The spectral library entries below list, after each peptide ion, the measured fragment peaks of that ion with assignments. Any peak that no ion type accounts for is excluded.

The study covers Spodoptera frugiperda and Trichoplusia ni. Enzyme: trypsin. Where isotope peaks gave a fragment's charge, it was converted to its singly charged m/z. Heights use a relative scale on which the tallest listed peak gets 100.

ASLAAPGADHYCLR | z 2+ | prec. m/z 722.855
159.076   1 [b2], 175.119   2 [y1], 185.129   2 [int(LA)], 201.123   1 [int(SL)], 254.151   13 [b3-18], 272.160   9 [b3], 315.204   2 [a4], 325.187   4 [b4-18]
341.147   2 [int(PGAD)], 343.198   8 [b4], 391.213   1 [y3], 396.225   2 [b5-18], 478.207   1 [int(PGADH)], 554.274   2 [y4], 641.269   1 [int(PGADHY)], 691.335   17 [y5]
806.358   2 [y6], 877.401   2 [y7], 934.418   11 [y8], 1013.467   3 [y9-18], 1014.444   5 [y9-17], 1031.474   100 [y9], 1102.510   18 [y10], 1173.550   9 [y11]
Estimated confidence: secure

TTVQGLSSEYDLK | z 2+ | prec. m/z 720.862
129.102   6 [y1-18], 130.087   16 [y1-17], 136.076   3 [Y immonium], 147.113   11 [y1], 173.129   9 [int(TV-28)], 175.108   24 [a2], 183.113   1 [int(TV-18)], 185.092   43 [b2-18]
186.089   4 [int(QG)], 201.123   5 [int(TV)], 203.103   35 [b2], 217.082   4 [int(SE)], 228.134   16 [int(VQ)], 242.186   2 [y2-18], 260.197   27 [y2], 279.098   4 [int(YD)]
284.160   38 [b3-18], 286.104   6 [int(SSE-18)], 299.172   5 [int(QGL)], 304.114   4 [int(SSE)], 369.176   11 [y6-17^2], 375.224   14 [y3], 380.147   2 [int(SEY)], 386.203   2 [int(TVQG)]
390.132   3 [int(EYD-18)], 398.242   1 [int(VQGL)], 408.143   4 [int(EYD)], 467.179   1 [int(SSEY)], 469.240   2 [b5-18], 487.253   1 [b5], 495.172   6 [int(SEYD)], 538.289   24 [y4]
649.316   2 [y5-18], 667.328   10 [y5], 736.354   1 [y6-18], 754.362   21 [y6], 823.383   3 [y7-18], 841.395   53 [y7], 954.479   19 [y8], 993.488   7 [y9-18]
1011.500   100 [y9], 1121.548   13 [y10-18], 1122.534   62 [y10-17], 1139.560   28 [y10], 1238.635   19 [y11]
Estimated confidence: secure